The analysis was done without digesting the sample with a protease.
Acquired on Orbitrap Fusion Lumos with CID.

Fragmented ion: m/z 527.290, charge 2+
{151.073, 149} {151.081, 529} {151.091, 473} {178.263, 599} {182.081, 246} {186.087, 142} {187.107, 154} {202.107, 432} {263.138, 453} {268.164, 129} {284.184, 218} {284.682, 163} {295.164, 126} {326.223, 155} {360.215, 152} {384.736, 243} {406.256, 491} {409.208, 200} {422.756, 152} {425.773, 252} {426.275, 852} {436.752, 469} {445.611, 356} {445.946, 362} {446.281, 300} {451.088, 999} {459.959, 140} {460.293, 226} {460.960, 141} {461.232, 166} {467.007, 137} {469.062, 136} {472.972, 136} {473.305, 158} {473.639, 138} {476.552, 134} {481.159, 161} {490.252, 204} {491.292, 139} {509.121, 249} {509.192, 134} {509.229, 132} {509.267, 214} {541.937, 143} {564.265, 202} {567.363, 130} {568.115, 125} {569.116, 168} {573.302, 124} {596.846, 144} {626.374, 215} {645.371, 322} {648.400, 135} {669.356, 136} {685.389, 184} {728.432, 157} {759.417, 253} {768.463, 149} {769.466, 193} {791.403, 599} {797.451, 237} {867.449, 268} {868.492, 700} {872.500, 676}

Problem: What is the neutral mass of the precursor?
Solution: Computed: 1052.565 Da. Method: (m/z − 1.00728) × 2.

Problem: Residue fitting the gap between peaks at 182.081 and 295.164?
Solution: The step is 113.083; leucine or isoleucine (L/I) has residue mass 113.084 and matches it.

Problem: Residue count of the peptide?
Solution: 9 amino acid residues.

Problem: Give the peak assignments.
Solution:
* 182.081 = y1 +Y
* 295.164 = y2 +L
* 409.208 = y3 +N
* 669.356 = y5 +IF
* 797.451 = y6 +K
* 868.492 = y7 +A
* 186.087 = b2 +NA
* 645.371 = b6
* 759.417 = b7 +N
* 872.500 = b8 +L
* 436.752 = b8++
* 460.293 = internal AKIF

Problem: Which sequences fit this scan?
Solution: NAAKIFNLY
How sure: high, 99%
Alternative assignments: n/a

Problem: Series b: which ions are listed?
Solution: b2, b6, b7 and b8.